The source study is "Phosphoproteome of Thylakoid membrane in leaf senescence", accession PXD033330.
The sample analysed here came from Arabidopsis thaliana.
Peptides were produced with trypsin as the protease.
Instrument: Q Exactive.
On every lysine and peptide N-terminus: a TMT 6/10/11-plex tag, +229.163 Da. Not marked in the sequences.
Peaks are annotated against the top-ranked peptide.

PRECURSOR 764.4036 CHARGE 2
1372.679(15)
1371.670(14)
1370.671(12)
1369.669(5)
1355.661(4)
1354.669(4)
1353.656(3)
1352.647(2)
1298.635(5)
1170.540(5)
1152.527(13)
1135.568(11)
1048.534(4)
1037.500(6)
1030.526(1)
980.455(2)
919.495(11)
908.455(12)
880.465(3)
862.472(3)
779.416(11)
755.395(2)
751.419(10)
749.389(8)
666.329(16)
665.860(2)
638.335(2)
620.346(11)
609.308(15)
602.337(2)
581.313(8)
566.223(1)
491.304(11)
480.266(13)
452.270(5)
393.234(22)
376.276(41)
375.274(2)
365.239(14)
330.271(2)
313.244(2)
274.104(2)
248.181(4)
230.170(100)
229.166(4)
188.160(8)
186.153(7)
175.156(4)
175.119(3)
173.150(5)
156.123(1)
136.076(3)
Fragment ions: y1 +K = 376.276, y2 +D = 491.304, y3 +E = 620.346, y4 +E = 749.389, y5 +L = 862.472, y6 +G = 919.495, y7 +E = 1048.534, y8 +S = 1135.568, b1 +Y = 393.234, b2 +S = 480.266, b3 +E = 609.308, b4 +G = 666.329, b5 +L = 779.416, b6 +E = 908.455, b7 +E = 1037.500, b8 +D = 1152.527, y3-H2O = 602.337, y7-H2O = 1030.526, a1 = 365.239, a2 = 452.270, a3 = 581.313, a4 = 638.335, a5 = 751.419, a6 = 880.465, parent-H2O^2+ = 755.395, internal SEG = 274.104, immonium Y = 136.076, tag ion = 230.170
Best match: YSEGLEEDK
ID confidence: 0.99
Could also be: n/a
Mods: only the fixed ones; Calculated monoisotopic mass: 1526.7870 Da; Backbone bonds with an ion: 8 of 8; Taxon: Arabidopsis thaliana; Neutral mass: 1526.793 Da; Stretches of unproven order: none